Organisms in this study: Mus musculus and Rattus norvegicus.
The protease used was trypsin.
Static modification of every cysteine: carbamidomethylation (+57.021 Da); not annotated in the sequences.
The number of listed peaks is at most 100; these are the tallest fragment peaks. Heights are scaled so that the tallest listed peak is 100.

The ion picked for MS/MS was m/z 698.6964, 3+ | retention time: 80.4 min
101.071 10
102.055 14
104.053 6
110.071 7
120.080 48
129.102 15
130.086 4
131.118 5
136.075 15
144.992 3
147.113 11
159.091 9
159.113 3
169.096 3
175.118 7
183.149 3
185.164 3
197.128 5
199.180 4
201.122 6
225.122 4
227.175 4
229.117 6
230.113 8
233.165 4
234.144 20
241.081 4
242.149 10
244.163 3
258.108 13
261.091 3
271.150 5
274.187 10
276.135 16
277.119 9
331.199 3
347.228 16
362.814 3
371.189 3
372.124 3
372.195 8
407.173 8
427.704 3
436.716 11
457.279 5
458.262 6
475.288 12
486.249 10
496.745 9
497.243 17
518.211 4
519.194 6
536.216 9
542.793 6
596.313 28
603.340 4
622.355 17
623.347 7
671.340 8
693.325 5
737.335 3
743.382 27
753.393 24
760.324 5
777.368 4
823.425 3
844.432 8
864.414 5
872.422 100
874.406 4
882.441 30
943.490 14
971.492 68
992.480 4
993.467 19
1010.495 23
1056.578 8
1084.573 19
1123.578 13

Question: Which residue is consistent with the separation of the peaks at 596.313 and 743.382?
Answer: The difference is 147.069, which corresponds to phenylalanine (F), residue mass 147.068.

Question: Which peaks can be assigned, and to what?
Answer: y1 (147.113); y2 (234.144); y3 (347.228); y4 (475.288); y5 (622.355); y6 (753.393); y7 (882.441); y8 (1010.495); y9 (1123.578); b2 (271.150); b4 (497.243); b5 (596.313); b6 (743.382); b6++ (372.195); b7 (872.422); b7++ (436.716); b8 (971.492); b8++ (486.249); b9 (1084.573); b9++ (542.793); b11++ (671.340); y1-H2O (129.102); y1-NH3 (130.086); y4-H2O (457.279); y4-NH3 (458.262); y8-H2O (992.480); y8-NH3 (993.467); y8-H2O++ (496.745); a7 (844.432); a8 (943.490); a9 (1056.578); int(IS) (201.122); int(EV) (229.117); int(QE-CO) (230.113); int(IQ) (242.149); int(QE) (258.108); int(EM) (261.091); int(FQ) (276.135); int(FE) (277.119); int(IQE) (371.189); int(MFQ) (407.173); int(QEMF) (536.216); imm Q (101.071); imm E (102.055); imm M (104.053); imm F (120.080); y5 iso1 (623.347)

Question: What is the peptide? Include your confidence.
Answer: {"NRPEVFEVIQEMFQISK": 0.99}

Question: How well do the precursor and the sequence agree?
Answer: The error is +2.8 ppm, given a calculated m/z of 698.6945.

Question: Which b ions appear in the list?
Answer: b2, b4, b5, b6, b7, b8, b9 and b11.

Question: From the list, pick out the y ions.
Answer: y1, y2, y3, y4, y5, y6, y7, y8 and y9.

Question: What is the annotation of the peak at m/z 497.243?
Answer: m/z 497.243 is identified as b4, representing the first 4 residues (NRPE), charge 1+.